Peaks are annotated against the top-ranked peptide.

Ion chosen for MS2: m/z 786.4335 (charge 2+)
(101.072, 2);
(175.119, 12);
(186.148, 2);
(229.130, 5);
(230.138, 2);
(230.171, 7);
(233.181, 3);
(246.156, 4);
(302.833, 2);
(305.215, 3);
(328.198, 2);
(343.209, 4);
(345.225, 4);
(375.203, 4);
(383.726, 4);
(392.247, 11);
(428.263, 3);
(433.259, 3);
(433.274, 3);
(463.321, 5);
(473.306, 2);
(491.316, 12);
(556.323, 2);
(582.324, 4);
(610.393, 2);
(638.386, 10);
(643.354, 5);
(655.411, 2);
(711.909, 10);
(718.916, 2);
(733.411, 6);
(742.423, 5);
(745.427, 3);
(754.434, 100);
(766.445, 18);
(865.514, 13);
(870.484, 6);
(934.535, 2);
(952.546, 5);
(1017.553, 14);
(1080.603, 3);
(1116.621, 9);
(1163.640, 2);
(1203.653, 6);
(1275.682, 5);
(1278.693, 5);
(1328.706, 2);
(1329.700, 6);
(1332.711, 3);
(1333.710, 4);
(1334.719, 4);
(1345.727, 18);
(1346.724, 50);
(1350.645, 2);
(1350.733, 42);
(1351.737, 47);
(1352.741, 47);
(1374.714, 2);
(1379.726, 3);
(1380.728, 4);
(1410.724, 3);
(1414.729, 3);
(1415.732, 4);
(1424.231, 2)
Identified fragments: 754.434 [precursor-CH4SO++], 766.445 [b4], 1017.553 [y9-CH4SO], 865.514 [b5], 491.316 [b2], 175.119 [y1], 392.247 [b1], 638.386 [b3], 1116.621 [y10-CH4SO], 870.484 [y8-CH4SO], 952.546 [b6], 742.423 [y7-CH4SO], 643.354 [y6-CH4SO], 463.321 [a2], 229.130 [y2-NH3], 246.156 [y2], 1380.728 [b10-NH3], 345.225 [y3], 305.215 [tag ion], 428.263 [y4-CH4SO], 1379.726 [b10-H2O], 1080.603 [b7], 328.198 [y3-NH3], 101.072 [imm. Q], 556.323 [y5-CH4SO], 934.535 [b6-H2O], 473.306 [b2-H2O], 610.393 [a3], 1163.640 [b8-CH4SO]
Best match: (+304.21)-SVFQVSQM(+15.99)VAR
Reliability: 0.99
Molecular formula: C62[13C]7H115N17[15N]2O20S | Precursor mass error: +4.0 ppm | Explained intensity: 46% | Species: Mus musculus | Residues whose order the peaks leave open: none

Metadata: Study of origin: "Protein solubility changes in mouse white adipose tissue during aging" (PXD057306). Origin (species): Mus musculus. Recorded for this sample: run type: fraction series; material: white adipose tissue; fraction: basic pH reverse phase fraction 40. The sample was digested using trypsin. Fragmentation was carried out by HCD, with Q Exactive HF as the instrument.